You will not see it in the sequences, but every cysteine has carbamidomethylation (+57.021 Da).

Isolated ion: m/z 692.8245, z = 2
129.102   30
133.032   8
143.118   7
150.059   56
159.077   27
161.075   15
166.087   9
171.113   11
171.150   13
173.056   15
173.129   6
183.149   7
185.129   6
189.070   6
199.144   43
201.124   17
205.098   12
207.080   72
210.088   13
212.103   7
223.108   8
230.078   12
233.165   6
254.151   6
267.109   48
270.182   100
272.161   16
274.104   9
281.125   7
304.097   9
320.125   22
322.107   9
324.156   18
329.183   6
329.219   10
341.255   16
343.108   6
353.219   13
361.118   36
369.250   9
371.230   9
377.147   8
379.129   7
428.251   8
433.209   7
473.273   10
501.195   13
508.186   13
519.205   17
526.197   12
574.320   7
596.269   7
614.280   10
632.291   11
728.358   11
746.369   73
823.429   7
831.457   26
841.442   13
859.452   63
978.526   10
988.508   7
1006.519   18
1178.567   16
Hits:
1. KVTGSTGDLFGDGM	99%
Formula: C58H93N15O22S | Theoretical neutral mass: 1383.6340 Da | Precursor error: +0.3 ppm | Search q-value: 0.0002 | Taxon: Caenorhabditis elegans | Measured neutral mass: 1383.634 Da | Specificity: one end was not made by the enzyme | Order taken from the database: K1-T3, G4-S5, G7-D8
Peak assignments: 150.059 [y1], 189.070 [y2-H2O], 207.080 [y2], 230.078 [internal GDG], 274.104 [internal TGD], 304.097 [y3-H2O], 320.125 [internal FGD], 322.107 [y3], 329.219 [b3], 361.118 [y4-H2O], 377.147 [internal FGDG], 379.129 [y4], 433.209 [internal GDLF], 473.273 [b5], 508.186 [y5-H2O], 526.197 [y5], 574.320 [b6], 728.358 [b8-H2O], 746.369 [b8], 831.457 [a9], 841.442 [b9-H2O], 859.452 [b9], 978.526 [a10], 988.508 [b10-H2O], 1006.519 [b10], 1178.567 [b12]

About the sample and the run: Derived from Caenorhabditis elegans. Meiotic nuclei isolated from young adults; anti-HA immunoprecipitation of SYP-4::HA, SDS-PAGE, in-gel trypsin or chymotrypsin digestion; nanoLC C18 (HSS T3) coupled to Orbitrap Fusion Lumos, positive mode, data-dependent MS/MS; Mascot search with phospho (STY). Recorded for this sample: strain: syp-4::ha(ie29); gfp::cosa-1(meIs8); genotype: HA-tagged SYP-4, GFP-tagged COSA-1; material: meiotic nuclei from germline; time: young adult (48 hours after L1); medium: peptone-enriched nematode growth medium with E. coli OP50; treatment: bait: anti-HA antibody (SYP-4::HA); extract: anti-HA immunoprecipitation, in-gel digestion. enzyme=chymotrypsin.